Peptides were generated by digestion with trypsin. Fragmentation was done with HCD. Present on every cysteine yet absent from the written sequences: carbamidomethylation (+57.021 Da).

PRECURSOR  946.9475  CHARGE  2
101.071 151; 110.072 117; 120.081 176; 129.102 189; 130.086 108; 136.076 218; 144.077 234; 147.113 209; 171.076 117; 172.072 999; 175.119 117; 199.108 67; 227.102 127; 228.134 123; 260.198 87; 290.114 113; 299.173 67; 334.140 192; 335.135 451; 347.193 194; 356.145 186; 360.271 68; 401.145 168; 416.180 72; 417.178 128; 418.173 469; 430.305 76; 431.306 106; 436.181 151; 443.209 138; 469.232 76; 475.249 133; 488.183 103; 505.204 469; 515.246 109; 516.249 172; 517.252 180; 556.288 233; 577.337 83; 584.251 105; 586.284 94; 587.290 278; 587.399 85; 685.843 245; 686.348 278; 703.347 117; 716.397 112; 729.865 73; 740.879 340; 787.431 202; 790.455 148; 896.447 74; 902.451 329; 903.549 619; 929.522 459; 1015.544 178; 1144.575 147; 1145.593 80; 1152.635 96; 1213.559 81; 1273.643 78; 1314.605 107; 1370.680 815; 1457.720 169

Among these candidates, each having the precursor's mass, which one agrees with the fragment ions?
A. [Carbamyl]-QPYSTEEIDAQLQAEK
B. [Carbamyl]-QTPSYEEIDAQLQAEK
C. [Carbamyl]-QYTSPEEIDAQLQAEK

Candidate C, [Carbamyl]-QYTSPEEIDAQLQAEK. Matched b and y ions: 10 for A, 10 for B and 15 for C.

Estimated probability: 99%
Peaks accounted for:
101.071 → Imm-Q
129.102 → y(1)-18
130.086 → y(1)-17
136.076 → Imm-Y
144.077 → a(1)
147.113 → y(1)
172.072 → b(1)
199.108 → int PE-28
227.102 → int PE
335.135 → b(2)
347.193 → y(3)
356.145 → int PEE
418.173 → b(3)-18
436.181 → b(3)
469.232 → int PEEI
475.249 → y(4)
505.204 → b(4)-18
685.843 → y(12)(2+)
686.348 → y(12)(2+) 13C
716.397 → y(6)
787.431 → y(7)
902.451 → y(8)
1015.544 → y(9)
1144.575 → y(10)
1273.643 → y(11)
1370.680 → y(12)
1457.720 → y(13)